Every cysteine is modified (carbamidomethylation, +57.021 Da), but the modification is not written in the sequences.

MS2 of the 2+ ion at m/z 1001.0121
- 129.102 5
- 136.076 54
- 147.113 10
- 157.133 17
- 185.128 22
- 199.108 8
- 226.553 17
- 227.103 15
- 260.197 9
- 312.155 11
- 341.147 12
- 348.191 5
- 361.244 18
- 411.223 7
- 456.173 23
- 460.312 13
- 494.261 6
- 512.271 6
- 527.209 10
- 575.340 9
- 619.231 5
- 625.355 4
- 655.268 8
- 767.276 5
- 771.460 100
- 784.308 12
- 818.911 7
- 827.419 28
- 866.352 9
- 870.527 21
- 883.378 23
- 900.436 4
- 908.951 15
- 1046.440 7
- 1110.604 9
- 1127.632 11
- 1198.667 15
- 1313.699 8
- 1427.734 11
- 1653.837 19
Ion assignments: y1 = 147.113 | y2 = 260.197 | y3 = 361.244 | y4 = 460.312 | y5 = 575.340 | y7 = 771.460 | y8 = 870.527 | y10 = 1127.632 | y11 = 1198.667 | y12 = 1313.699 | y13 = 1427.734 | y15 = 1653.837 | y15^2 = 827.419 | y16^2 = 908.951 | b2 = 185.128 | b3 = 348.191 | y1-H2O = 129.102 | y10-NH3 = 1110.604 | y15-NH3^2 = 818.911 | y16-NH3^2 = 900.436 | a2 = 157.133 | internal-PE-CO = 199.108 | internal-PE = 227.103 | internal-PVD = 312.155 | internal-PEN = 341.147 | internal-VPVD = 411.223 | internal-PEND = 456.173 | internal-PVDVT = 512.271 | internal-PENDA = 527.209 | internal-PVDVTL = 625.355 | internal-PENDAQ = 655.268 | Imm-Y = 136.076
Potential peptides:
  AIYPENDAQEVPVDVTLK (99%)
PTMs: none; Monoisotopic mass: 2000.0102 Da; Precursor mass error: -0.3 ppm; Explained intensity: 86%; Backbone bonds with an ion: 13 of 17; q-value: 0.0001; Protein match: Fibronectin type-III domain-containing protein (Ferpe_1845, H9UEF3); Observed mass: 2000.010 Da

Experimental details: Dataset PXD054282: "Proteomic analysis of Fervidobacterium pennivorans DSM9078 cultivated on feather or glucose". The sample is from Fervidobacterium pennivorans DSM 9078. Sample conditions: strain: DSM 9078; genome: CP003260. Enzyme: trypsin. Data were collected on Orbitrap Exploris 480.